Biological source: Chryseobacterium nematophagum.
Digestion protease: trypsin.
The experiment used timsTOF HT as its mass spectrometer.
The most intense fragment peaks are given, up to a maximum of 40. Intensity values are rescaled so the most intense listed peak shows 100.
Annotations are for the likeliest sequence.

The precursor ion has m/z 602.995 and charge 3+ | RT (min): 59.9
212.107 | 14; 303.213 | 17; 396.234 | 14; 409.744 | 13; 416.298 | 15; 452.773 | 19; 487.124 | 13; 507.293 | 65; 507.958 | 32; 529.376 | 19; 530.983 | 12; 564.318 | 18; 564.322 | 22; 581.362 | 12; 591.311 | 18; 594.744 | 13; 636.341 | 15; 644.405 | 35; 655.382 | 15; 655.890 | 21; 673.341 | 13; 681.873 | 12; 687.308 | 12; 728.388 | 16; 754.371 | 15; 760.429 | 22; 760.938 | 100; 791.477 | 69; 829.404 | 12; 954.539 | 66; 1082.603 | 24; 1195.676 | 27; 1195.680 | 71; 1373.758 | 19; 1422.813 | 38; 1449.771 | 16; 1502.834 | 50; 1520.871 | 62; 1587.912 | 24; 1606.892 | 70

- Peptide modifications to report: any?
  Negative.

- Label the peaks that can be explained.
  303.213 y2+ +RK, 416.298 y3+ +L, 529.376 y4+ +I, 644.405 y5+ +D, 791.477 y6+ +F, 954.539 y7+ +Y, 1082.603 y8+ +Q, 1195.680 y9+ +L, 1422.813 y11+ +NI, 760.429 y12++ +P, 507.293 y12+++, 1606.892 y13+ +S, 1502.834 y12-NH3+

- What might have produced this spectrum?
  EASPNILQYFDILRK
Confidence in the match: 0.99